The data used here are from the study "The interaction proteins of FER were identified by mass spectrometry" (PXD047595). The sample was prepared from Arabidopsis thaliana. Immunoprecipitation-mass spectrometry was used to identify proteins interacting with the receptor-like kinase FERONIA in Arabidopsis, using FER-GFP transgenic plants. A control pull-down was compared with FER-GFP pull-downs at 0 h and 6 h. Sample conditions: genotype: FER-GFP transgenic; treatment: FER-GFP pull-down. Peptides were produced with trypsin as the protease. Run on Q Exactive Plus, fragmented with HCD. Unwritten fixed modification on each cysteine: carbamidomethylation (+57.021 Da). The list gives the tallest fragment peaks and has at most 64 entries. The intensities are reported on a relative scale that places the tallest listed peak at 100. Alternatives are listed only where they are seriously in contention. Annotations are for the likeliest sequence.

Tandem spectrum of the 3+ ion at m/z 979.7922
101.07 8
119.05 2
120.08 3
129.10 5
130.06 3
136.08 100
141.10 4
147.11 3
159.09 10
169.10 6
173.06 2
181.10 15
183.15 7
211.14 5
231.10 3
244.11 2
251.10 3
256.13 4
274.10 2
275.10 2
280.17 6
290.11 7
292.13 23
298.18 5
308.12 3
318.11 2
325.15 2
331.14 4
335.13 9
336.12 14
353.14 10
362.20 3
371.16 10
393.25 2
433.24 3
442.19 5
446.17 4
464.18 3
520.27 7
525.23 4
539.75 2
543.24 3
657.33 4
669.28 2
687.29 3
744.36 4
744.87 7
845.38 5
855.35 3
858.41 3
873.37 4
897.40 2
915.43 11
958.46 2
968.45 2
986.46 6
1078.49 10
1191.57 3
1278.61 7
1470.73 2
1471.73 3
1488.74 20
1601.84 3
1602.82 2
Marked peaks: y1 +K = 147.11 | y4 +GSA = 362.20 | y5 +A = 433.24 | y6 +S = 520.27 | y7 +H = 657.33 | y8 +S = 744.36 | y9 +N = 858.41 | y10 +G = 915.43 | y11 +Y = 1078.49 | y11(2+) = 539.75 | y12 +L = 1191.57 | y13 +S = 1278.61 | y15 +PL = 1488.74 | y15(2+) = 744.87 | y16 +L = 1601.84 | b2 +GD = 173.06 | b3 +Y = 336.12 | b4 +Q = 464.18 | y1-18 = 129.10 | y15-18 = 1470.73 | b3-18 = 318.11 | b4-18 = 446.17 | a3 = 308.12 | internal PA-28 = 141.10 | internal PA = 169.10 | internal LP-28 = 183.15 | internal LP = 211.14 | internal GW = 244.11 | internal PAS = 256.13 | internal ASD = 274.10 | internal PLS-18 = 280.17 | internal YQ = 292.13 | internal PLS = 298.18 | internal SGW = 331.14 | internal YGN = 335.13 | internal PASD = 371.16 | internal PASDA = 442.19 | internal PASDAT = 543.24 | Q immonium = 101.07 | Y immonium = 136.08 | W immonium = 159.09 | y15-18+i = 1471.73
Candidate: GDYQPASDATSGWLPLSLYGNSHSAGSAK
P(correct): 99%
Modifications: none
Precursor mass error: -1.0 ppm
Share of listed intensity explained: 80%
Bonds covered: 16 of 28
Observed mass: 2936.355 Da